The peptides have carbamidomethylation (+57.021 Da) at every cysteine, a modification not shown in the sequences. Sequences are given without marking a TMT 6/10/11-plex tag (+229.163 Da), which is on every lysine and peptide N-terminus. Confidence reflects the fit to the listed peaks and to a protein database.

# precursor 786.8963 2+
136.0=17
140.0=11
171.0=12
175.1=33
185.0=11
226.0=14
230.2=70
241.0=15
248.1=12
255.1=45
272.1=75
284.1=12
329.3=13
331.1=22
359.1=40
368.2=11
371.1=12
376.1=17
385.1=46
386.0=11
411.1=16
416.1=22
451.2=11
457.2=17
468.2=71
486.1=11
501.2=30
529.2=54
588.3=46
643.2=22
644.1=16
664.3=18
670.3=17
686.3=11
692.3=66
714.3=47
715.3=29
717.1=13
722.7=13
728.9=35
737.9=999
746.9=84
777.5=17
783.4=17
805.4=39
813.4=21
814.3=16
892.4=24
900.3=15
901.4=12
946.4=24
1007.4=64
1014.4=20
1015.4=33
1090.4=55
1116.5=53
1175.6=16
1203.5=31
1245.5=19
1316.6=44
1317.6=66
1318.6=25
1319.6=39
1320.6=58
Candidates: {"EGLYLSDT(ph)LPR": "highly likely, 95%"}
Mods: phosphorylation on T8; Chemical formula: C64[13C]4H111N15[15N]O24P; Cleavages seen: 10 of 10; Protein match: Pleckstrin homology-like domain family B member 2 (PHLDB2, Q86SQ0); Organism: Homo sapiens; Residues whose order the peaks leave open: none
Peaks accounted for: imm Y = 136.0; y1 = 175.1; y2-NH3 = 255.1; y2 = 272.1; a1 = 331.1; b1 = 359.1; y3 = 385.1; y3 13C = 386.0; b2 = 416.1; y4-H3PO4 = 468.2; a3 = 501.2; b3 = 529.2; y6-H3PO4 = 670.3; b4 = 692.3; precursor-H3PO4²⁺ = 737.9; y7-H3PO4 = 783.4; b5 = 805.4; b6 = 892.4; y8-H3PO4 = 946.4; b7 = 1007.4; b8-H3PO4 = 1090.4; y10-H3PO4 = 1116.5; b9-H3PO4 = 1203.5

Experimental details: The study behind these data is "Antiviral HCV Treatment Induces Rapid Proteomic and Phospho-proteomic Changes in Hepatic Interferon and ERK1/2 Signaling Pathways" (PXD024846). Sample origin: Homo sapiens. The sample: material: liver biopsy; clinical group: chronic hepatitis C virus infection; treatment: before and after direct-acting antiviral therapy mixed in TMT plex. The mass spectrometer used for acquisition was Orbitrap Fusion. Low-resolution MS/MS; allow 0.5 m/z on fragment masses.